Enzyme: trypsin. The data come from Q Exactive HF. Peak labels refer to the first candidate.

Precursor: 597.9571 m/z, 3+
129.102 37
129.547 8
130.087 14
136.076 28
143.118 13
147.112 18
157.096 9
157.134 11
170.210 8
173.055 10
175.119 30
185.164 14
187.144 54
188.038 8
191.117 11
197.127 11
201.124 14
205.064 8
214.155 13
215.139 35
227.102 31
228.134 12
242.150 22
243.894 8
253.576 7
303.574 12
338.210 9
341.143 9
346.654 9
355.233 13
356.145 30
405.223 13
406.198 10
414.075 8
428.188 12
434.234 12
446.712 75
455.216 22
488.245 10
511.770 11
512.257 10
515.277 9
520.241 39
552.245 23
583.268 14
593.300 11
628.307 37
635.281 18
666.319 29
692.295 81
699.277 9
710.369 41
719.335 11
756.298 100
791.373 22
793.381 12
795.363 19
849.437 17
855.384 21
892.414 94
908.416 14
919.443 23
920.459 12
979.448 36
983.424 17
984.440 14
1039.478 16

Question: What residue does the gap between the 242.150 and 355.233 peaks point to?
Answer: Difference 113.083, in line with leucine or isoleucine (L/I) (residue mass 113.084).

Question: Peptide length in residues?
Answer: The peptide is 16 residues long.

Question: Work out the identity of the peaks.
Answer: 175.119 y_1 +R, 552.245 y_4 +ETM(ox), 699.277 y_5 +M(ox), 756.298 y_6 +G, 428.188 y_7 2+ +V, 983.424 y_9 +GA, 242.150 b_2 +QL, 355.233 b_3 +L, 710.369 b_6 +PEE, 488.245 y_4-CH4SO, 635.281 y_5-CH4SO, 341.143 y_5-H2O 2+, 791.373 y_7-CH4SO, 338.210 b_3-NH3, 849.437 b_8-NH3, 920.459 b_9-NH3, 214.155 a_2, 228.134 internal VGA, 356.145 internal PEE, 455.216 internal PEEV, 583.268 internal PEEVGA

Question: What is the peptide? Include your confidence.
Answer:
1. QLLPEEVGAVGM(ox)ETM(ox)R (confident, 99%)

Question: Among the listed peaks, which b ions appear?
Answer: b2, b3 and b6.

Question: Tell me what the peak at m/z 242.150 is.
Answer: mz=242.150; ion=b_2; description=the first 2 residues (QL), charge 1+